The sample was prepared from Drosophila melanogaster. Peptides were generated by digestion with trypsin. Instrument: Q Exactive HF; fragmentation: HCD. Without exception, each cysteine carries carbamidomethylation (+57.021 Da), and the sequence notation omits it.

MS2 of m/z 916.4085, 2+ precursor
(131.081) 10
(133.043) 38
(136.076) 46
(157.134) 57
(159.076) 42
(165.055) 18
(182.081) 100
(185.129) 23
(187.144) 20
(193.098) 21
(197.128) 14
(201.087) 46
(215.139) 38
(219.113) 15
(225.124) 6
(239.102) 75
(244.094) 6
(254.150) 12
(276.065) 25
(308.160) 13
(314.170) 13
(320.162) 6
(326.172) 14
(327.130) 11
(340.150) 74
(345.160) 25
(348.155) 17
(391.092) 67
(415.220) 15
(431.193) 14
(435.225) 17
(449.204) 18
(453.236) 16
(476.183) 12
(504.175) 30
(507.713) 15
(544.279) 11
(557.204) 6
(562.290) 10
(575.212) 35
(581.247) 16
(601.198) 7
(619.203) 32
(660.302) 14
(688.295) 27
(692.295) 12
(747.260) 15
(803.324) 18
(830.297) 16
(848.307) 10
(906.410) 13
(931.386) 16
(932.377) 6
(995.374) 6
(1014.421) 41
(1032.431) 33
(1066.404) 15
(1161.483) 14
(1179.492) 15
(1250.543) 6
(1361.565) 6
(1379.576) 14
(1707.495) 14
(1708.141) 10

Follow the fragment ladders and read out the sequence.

The 2+ precursor ion, m/z 916.4085, has neutral mass 1830.802 Da.

The y ladder begins at 19.018 (water plus a proton) and is read from the C-terminus:
y1 182.081: +163.063 = Y
y2 239.102: +57.021 = G
y3 340.150: +101.048 = T
y4 453.236: +113.086 = L/I
What remains between the final y ion and the whole peptide (MH+)? 1378.57 = a gap of unknown composition

b ladder from the N-terminus, baseline proton = 1.007:
b2 185.129: +184.122 = a gap (could be A + L/I, in either order)
b3 345.160: +160.031 = C(+57.02)
b5 575.212: +230.052 = tentatively D + D
b6 688.295: +113.083 = L/I
b7 803.324: +115.029 = D
b8 931.386: +128.062 = Q
b9 1032.431: +101.045 = T
b10 1179.492: +147.061 = F
b11 1250.543: +71.051 = A
b12 1379.576: +129.033 = E

Partial sequence: [184.122]C[230.052]LDQTFAELTGY. Mass does not tell L from I, so L stands for either.

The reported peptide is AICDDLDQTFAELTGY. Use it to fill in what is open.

184.122: AI, 184.121 by calculation
230.052: DD, 230.054 by calculation
Total: 1830.798 Da calculated, 1830.802 Da from the precursor.

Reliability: 0.99
Assigned peaks:
  131.081 internal-TG-CO
  133.043 Imm-C(cam)
  136.076 Imm-Y
  157.134 a2
  159.076 internal-TG
  182.081 y1
  185.129 b2
  187.144 internal-LT-CO
  197.128 internal-LT-H2O
  201.087 internal-AE
  215.139 internal-LT
  219.113 internal-FA
  239.102 y2
  244.094 internal-DQ
  276.065 internal-CD
  314.170 internal-AEL
  320.162 internal-TFA
  340.150 y3
  345.160 b3
  348.155 internal-FAE
  391.092 internal-CDD
  415.220 internal-AELT
  435.225 y4-H2O
  449.204 internal-TFAE
  453.236 y4
  504.175 internal-ICDD
  557.204 b5-H2O
  575.212 b5
  660.302 a6
  688.295 b6
  803.324 b7
  931.386 b8
  1014.421 b9-H2O
  1032.431 b9
  1161.483 b10-H2O
  1179.492 b10
  1250.543 b11
  1361.565 b12-H2O
  1379.576 b12